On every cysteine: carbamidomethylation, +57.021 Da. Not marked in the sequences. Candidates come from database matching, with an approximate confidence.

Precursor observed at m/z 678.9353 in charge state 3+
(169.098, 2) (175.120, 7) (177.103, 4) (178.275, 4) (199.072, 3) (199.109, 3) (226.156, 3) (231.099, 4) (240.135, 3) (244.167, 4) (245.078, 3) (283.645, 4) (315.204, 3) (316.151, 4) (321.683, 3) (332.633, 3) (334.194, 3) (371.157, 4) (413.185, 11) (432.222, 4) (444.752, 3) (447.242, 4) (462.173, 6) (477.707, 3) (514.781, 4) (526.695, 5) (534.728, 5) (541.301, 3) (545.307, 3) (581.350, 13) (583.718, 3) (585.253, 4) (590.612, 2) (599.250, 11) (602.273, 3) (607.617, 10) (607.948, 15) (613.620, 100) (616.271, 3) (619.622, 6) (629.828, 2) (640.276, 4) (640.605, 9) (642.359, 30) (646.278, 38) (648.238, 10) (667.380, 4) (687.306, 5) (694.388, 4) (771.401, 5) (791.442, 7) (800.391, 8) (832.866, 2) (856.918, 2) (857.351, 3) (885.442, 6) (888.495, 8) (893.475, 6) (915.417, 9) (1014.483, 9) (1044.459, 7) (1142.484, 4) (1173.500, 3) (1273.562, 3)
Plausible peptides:
1) S[Phospho]RS[Phospho]RDSGDENEPIQER [0.90]
2) S[Phospho]RSRDS[Phospho]GDENEPIQER [0.05]
Mods: phosphorylation on S1 and phosphorylation on S3 | Theoretical neutral mass: 2033.7841 Da | Precursor mass error: -0.0 ppm | Matched intensity: 29% | Measured neutral mass: 2033.784 Da
Interpreted peaks for the leading candidate:
(169.098, 2) [?] (175.120, 7) [y1] (177.103, 4) [?] (178.275, 4) [?] (199.072, 3) [?] (199.109, 3) [?] (226.156, 3) [?] (231.099, 4) [?] (240.135, 3) [?] (244.167, 4) [?] (245.078, 3) [?] (283.645, 4) [?] (315.204, 3) [?] (316.151, 4) [?] (321.683, 3) [y5(2+)] (332.633, 3) [b5-98(2+)] (334.194, 3) [?] (371.157, 4) [?] (413.185, 11) [?] (432.222, 4) [y3] (444.752, 3) [?] (447.242, 4) [?] (462.173, 6) [b8-98(2+)] (477.707, 3) [?] (514.781, 4) [?] (526.695, 5) [b9-98(2+)] (534.728, 5) [?] (541.301, 3) [?] (545.307, 3) [y4] (581.350, 13) [?] (583.718, 3) [b10-98(2+)] (585.253, 4) [y10-17(2+)] (590.612, 2) [?] (599.250, 11) [?] (602.273, 3) [?] (607.617, 10) [?] (607.948, 15) [?] (613.620, 100) [?] (616.271, 3) [?] (619.622, 6) [?] (629.828, 2) [?] (640.276, 4) [?] (640.605, 9) [?] (642.359, 30) [y5] (646.278, 38) [parent-98(3+)] (648.238, 10) [b11-98(2+)] (667.380, 4) [?] (687.306, 5) [?] (694.388, 4) [?] (771.401, 5) [y6] (791.442, 7) [?] (800.391, 8) [?] (832.866, 2) [?] (856.918, 2) [?] (857.351, 3) [?] (885.442, 6) [y7] (888.495, 8) [?] (893.475, 6) [?] (915.417, 9) [?] (1014.483, 9) [y8] (1044.459, 7) [?] (1142.484, 4) [?] (1173.500, 3) [?] (1273.562, 3) [y11]

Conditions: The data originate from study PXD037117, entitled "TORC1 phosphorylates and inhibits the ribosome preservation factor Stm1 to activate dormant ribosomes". The study covers Saccharomyces cerevisiae and Homo sapiens. Conditions of this sample: extract: phosphopeptides (Fe(III)-IMAC enrichment). Instrument | Orbitrap Fusion Lumos.